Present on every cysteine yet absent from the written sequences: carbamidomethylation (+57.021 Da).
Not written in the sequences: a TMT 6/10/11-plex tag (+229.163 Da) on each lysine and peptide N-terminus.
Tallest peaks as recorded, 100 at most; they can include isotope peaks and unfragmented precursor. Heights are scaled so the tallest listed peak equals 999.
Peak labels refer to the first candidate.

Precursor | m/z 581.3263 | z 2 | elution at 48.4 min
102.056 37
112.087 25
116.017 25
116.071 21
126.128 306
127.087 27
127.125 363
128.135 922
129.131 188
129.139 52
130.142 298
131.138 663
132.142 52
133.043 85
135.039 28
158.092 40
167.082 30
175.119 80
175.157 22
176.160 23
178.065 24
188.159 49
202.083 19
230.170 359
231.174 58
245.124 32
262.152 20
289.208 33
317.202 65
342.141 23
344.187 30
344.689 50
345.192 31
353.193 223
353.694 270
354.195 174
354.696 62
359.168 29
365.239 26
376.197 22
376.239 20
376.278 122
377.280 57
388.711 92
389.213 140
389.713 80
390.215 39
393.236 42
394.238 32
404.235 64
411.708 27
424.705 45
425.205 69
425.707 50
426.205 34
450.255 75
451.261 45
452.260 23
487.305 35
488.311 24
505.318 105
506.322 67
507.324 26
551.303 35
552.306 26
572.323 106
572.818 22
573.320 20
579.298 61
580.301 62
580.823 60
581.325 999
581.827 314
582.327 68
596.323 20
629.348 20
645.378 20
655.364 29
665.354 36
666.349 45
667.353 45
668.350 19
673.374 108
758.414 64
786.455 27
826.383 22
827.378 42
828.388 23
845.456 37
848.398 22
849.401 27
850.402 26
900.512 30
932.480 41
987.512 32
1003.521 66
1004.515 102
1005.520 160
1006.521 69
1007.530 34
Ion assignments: 175.12 = y(1), 262.15 = y(2), 376.20 = y(3), 758.41 = y(7), 845.46 = y(8), 317.20 = b(1), 404.24 = b(2), 572.32 = b(4), 673.37 = b(5), 786.46 = b(6), 900.51 = b(7), 158.09 = y(1)-NH3, 245.12 = y(2)-NH3, 359.17 = y(3)-NH3, 655.36 = b(5)-H2O, 289.21 = a(1), 376.24 = a(2), 645.38 = a(5), 581.33 = precursor++, 112.09 = imm R-NH3, 230.17 = whole tag, 126.13 = reporter ion, 127.13 = reporter ion, 128.14 = reporter ion, 129.13 = reporter ion, 129.14 = reporter ion, 130.14 = reporter ion, 131.14 = reporter ion, 132.14 = reporter ion isotope, 231.17 = whole tag isotope, 581.83 = precursor++ isotope, 582.33 = precursor++ 2nd isotope
Candidates, best first:
1. SSPATLNSR, probability 99%
Molecular formula: C45[13C]4H85N14[15N]O17
Calculated mass: 1160.6352 Da
Error: +2.4 ppm
Backbone bonds with an ion: 7 of 8
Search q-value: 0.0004
Cleavage: one end was not made by the enzyme
Residues whose order the peaks leave open: P3-A4

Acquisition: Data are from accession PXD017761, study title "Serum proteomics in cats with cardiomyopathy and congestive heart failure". Species of origin: Felis catus. Sample conditions: material: serum. Proteins were cut into peptides with trypsin. The instrument was Q Exactive.